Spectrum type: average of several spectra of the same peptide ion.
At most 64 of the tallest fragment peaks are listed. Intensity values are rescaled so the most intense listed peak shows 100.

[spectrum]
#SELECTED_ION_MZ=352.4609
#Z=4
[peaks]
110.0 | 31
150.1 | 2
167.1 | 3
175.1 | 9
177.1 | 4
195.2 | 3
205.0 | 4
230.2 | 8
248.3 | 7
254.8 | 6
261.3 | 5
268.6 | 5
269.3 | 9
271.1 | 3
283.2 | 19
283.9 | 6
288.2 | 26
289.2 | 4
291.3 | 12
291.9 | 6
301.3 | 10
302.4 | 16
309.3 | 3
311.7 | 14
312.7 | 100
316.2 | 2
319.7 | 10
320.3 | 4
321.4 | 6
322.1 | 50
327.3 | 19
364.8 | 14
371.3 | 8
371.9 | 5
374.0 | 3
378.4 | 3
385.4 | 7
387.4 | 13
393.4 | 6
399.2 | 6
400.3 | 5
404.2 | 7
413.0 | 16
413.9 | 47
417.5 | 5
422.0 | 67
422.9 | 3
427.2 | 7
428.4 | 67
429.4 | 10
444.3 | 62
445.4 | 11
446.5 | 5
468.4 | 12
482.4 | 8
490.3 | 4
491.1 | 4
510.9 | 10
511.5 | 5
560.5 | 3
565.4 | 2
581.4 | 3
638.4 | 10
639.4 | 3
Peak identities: 175.1 y1, 288.2 y2, 387.4 y3, 444.3 y4, 581.4 y5, 291.3 y5++, 638.4 y6, 319.7 y6++, 422.0 y8++, 490.3 y9++, 327.3 y9+++, 428.4 b2, 565.4 b3, 283.2 b3++, 311.7 b4++, 413.9 b6++, 322.1 b7+++, 510.9 b8++, 301.3 a1, 110.0 immonium H, 429.4 b2 isotope, 445.4 y4 isotope, 639.4 y6 isotope
Possible identities:
- [TMT6plex]-VVHGFGHGVLR	high
Mods: a TMT 6/10/11-plex tag on the N-terminus | Intensity explained: 60% | Residues whose order the peaks leave open: V1-V2

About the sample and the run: Organism(s): Zea mays. Precursors were fragmented using CID. Fragment tolerance: 0.5 m/z.